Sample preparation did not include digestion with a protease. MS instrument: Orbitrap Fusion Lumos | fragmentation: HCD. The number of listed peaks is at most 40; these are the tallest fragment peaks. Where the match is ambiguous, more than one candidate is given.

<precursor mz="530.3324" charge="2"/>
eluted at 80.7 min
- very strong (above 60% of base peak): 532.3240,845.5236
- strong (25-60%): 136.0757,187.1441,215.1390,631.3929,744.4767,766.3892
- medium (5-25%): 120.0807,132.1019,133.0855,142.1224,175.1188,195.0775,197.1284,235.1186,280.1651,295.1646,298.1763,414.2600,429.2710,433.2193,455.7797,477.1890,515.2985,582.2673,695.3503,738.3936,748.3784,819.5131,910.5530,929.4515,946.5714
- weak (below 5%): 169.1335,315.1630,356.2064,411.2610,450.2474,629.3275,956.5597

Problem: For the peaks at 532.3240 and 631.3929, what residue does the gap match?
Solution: Here the gap is 99.0689, a match for valine (V) with its residue mass of 99.0684.

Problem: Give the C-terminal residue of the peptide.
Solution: Arginine, i.e. R.

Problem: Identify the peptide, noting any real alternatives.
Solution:
* LTTLVPLFR (very strong, 99%)

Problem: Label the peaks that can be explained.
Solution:
* 120.0807 = F immonium
* 175.1188 = y_1
* 187.1441 = a_2
* 197.1284 = b_2-H2O
* 215.1390 = b_2
* 298.1763 = b_3-H2O
* 411.2610 = b_4-H2O
* 414.2600 = y_7-H2O++
* 429.2710 = b_4
* 515.2985 = y_4-NH3
* 532.3240 = y_4
* 631.3929 = y_5
* 744.4767 = y_6
* 845.5236 = y_7
* 946.5714 = y_8